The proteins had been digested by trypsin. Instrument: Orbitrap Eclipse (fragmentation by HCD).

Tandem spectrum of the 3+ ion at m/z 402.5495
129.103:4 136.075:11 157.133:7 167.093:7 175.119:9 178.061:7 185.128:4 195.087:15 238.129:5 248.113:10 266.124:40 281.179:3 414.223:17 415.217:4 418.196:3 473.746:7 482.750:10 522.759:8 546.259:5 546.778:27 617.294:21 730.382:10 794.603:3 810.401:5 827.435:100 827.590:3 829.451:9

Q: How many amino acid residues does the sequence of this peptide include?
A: Number of residues: 11.

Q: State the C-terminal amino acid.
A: That is arginine (R).

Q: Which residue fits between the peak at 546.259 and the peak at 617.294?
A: Gap: 71.035 | Match: alanine (A) | Residue mass: 71.037

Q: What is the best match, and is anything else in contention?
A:
1. IAGHPLAQNER | 0.99

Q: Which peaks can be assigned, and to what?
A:
827.435 y7+
266.124 internal-AGH
546.778 y10++
617.294 y5+
414.223 y7++
195.087 internal-GH
730.382 y6+
482.750 y8++
175.119 y1+
473.746 y8-H2O++
167.093 internal-GH-CO
157.133 a2+
546.259 y4+
810.401 y7-NH3+
185.128 b2+

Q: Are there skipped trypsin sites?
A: No site was missed.

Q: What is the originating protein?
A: Sorting nexin-12 isoform X1 (Snx12, A0A9J7GIA3), residues 130 to 140; it is shared, with other genes numbering 3.

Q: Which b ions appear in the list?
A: b2.